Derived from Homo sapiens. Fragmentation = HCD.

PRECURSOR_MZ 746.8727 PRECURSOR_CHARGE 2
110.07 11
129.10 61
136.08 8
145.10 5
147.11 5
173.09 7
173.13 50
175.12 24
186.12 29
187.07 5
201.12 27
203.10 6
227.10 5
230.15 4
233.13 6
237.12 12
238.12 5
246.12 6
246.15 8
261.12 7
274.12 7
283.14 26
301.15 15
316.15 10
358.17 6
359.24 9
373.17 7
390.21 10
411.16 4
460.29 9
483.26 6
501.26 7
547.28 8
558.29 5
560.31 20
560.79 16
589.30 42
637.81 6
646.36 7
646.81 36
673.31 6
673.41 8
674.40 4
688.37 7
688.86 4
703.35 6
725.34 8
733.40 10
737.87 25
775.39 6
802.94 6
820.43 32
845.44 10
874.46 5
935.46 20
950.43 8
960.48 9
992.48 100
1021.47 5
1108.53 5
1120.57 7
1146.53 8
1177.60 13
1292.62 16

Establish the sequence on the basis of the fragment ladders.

Precursor: m/z 746.8727; charge: 2+; neutral mass: 1491.731 Da.

Stepping through the y ions from the C-terminus, beginning from water plus a proton (19.018):
y1 175.12: +156.10 = R
y2 246.15: +71.03 = A
y3 359.24: +113.09 = L/I
y4 460.29: +101.05 = T
y5 646.36: +186.07 = W
y6 733.40: +87.04 = S
y7 820.43: +87.03 = S
y8 935.46: +115.03 = D
y9 992.48: +57.02 = G
y10 1120.57: +128.09 = K
y11 1177.60: +57.03 = G
y12 1292.62: +115.02 = D
From the end of the y ladder to the whole peptide (MH+): 200.12 = a mass that would fit L/I + S, or T + V

The b series goes from the N-terminus, and its starting value is a proton (1.007):
b2 201.12: +200.11 = a mass that would fit L/I + S, or T + V
b3 316.15: +115.03 = D
b4 373.17: +57.02 = G
b5 501.26: +128.09 = K
b6 558.29: +57.03 = G
b7 673.31: +115.02 = D

That gives [200.11]DGKGDSSWTLAR; these steps do not settle the rest. L is written for L/I.

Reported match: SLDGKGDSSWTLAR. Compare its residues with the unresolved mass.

SL weighs 200.116, for the gap of 200.11.
The whole peptide comes to 1491.732 Da, against 1491.731 measured.

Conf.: near certain
Ion assignments:
173.13	a2
175.12	y1
186.12	int. GK
201.12	b2
246.12	int. SW-CO
246.15	y2
274.12	int. SW
301.15	int. DGK
316.15	b3
358.17	int. DGKG
359.24	y3
373.17	b4
460.29	y4
483.26	b5-H2O
501.26	b5
558.29	b6
560.79	y10^2
589.30	y11^2
637.81	y12-H2O^2
646.36	y5
646.81	y12^2
673.31	b7
703.35	y13^2
733.40	y6
737.87	prec-H2O^2
820.43	y7
935.46	y8
992.48	y9
1120.57	y10
1177.60	y11
1292.62	y12